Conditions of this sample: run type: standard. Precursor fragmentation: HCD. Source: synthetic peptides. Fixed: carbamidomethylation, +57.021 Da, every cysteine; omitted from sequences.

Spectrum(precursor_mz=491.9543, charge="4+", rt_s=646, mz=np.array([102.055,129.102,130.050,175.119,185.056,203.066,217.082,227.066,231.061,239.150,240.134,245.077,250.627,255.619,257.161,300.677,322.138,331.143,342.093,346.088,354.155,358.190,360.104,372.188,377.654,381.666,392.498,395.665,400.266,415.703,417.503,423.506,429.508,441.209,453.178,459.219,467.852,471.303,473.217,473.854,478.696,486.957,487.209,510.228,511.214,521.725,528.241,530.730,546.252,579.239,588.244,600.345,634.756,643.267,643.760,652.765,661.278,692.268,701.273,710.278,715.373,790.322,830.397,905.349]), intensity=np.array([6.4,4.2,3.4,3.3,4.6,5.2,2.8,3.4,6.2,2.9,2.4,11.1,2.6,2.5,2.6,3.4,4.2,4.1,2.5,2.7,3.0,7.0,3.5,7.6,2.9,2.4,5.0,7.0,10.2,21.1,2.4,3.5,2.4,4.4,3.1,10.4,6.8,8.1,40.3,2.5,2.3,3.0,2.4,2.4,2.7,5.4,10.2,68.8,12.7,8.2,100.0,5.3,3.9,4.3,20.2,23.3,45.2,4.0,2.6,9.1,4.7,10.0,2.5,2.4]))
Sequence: KQDSSDEDDDDDEAPKR
Confidence: 99%
Modified residues: none; Monoisotopic mass: 1963.7879 Da; Error: +0.1 ppm; Residues whose order the peaks leave open: K1-Q2, P15-K16
Peak assignments: {"175.119": "y1", "400.266": "y3", "471.303": "y4", "600.345": "y5", "300.677": "y5^2+", "715.373": "y6", "358.190": "y6^2+", "830.397": "y7", "415.703": "y7^2+", "473.217": "y8^2+", "530.730": "y9^2+", "354.155": "y9^3+", "588.244": "y10^2+", "392.498": "y10^3+", "652.765": "y11^2+", "710.278": "y12^2+", "473.854": "y12^3+", "257.161": "b2", "372.188": "b3", "459.219": "b4", "546.252": "b5", "661.278": "b6", "331.143": "b6^2+", "790.322": "b7", "395.665": "b7^2+", "905.349": "b8", "453.178": "b8^2+", "521.725": "y9-H2O^2+", "579.239": "y10-H2O^2+", "643.760": "y11-H2O^2+", "701.273": "y12-H2O^2+", "239.150": "b2-H2O", "240.134": "b2-NH3", "441.209": "b4-H2O", "528.241": "b5-H2O", "643.267": "b6-H2O", "322.138": "b6-H2O^2+", "185.056": "int(DS-H2O)", "203.066": "int(DS)", "217.082": "int(DE-CO)", "227.066": "int(DE-H2O)", "231.061": "int(DD)", "245.077": "int(DE)", "342.093": "int(DED-H2O)", "346.088": "int(DDD)", "360.104": "int(DED)", "102.055": "imm E"}